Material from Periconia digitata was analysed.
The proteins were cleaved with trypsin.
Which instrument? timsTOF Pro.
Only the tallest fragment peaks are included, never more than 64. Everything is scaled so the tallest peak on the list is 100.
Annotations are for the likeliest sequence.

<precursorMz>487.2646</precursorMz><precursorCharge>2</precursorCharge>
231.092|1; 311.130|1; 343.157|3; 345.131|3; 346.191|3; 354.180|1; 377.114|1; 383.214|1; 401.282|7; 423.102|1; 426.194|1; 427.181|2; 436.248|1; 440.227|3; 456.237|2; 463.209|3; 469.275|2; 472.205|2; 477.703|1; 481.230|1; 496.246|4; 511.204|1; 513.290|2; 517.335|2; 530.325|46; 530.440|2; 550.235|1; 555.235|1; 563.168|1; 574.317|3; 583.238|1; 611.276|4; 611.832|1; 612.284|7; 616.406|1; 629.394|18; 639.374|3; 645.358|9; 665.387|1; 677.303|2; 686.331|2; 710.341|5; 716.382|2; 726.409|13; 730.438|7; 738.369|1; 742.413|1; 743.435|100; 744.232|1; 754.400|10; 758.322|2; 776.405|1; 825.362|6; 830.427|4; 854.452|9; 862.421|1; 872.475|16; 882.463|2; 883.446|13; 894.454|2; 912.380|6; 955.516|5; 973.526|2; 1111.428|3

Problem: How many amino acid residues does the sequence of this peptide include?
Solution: It contains 8 residues.

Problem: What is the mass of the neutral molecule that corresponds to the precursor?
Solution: The value is 972.515 Da, the product of (m/z − 1.00728) and 2.

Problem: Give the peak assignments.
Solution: 743.44: y6, 530.33: y4, 629.39: y5, 872.48: y7, 726.41: y6-NH3, 401.28: y3, 343.16: int. ENV, 973.53: precursor, 686.33: b6, 427.18: b4-NH3, 555.24: b5-H2O, 426.19: b4-H2O, 231.09: b2

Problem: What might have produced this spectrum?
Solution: TENVELLR
Match probability: 99%

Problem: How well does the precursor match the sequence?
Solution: Calc. m/z 487.2693, error -9.6 ppm.

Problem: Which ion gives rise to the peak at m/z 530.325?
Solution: m/z 530.325: y4, the last 4 residues (ELLR), charge 1+.